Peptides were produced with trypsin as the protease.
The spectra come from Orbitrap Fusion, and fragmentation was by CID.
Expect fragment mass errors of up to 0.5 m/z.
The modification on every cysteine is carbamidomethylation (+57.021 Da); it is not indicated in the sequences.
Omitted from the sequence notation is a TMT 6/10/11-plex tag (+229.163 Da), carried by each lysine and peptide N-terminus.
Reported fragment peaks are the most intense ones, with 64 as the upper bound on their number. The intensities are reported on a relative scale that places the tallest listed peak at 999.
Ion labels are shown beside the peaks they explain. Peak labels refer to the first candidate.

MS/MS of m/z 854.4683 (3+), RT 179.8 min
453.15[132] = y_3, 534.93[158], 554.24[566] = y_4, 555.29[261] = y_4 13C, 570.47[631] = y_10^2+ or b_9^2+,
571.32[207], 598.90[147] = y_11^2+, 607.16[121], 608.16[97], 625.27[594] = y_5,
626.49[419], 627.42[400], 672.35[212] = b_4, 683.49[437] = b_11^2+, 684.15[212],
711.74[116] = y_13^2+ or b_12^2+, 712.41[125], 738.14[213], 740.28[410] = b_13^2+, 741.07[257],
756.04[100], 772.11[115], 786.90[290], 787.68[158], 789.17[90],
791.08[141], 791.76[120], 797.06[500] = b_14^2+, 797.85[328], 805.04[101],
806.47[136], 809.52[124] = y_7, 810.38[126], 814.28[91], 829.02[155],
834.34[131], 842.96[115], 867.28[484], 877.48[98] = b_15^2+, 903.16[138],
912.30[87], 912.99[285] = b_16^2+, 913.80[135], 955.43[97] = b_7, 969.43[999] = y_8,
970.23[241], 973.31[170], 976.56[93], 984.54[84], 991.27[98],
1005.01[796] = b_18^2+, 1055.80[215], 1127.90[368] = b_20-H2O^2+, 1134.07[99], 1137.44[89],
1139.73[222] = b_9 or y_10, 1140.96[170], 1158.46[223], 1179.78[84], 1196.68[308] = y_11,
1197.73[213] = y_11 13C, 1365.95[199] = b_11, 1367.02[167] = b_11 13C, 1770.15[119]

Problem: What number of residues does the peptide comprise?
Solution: It contains 22 residues.

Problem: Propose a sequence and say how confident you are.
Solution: EVITPADIALIGGLCALATYDR (99%)

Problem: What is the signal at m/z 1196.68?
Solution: The peak at m/z 1196.68 is y_11: the last 11 residues (GGLCALATYDR), charge 1+.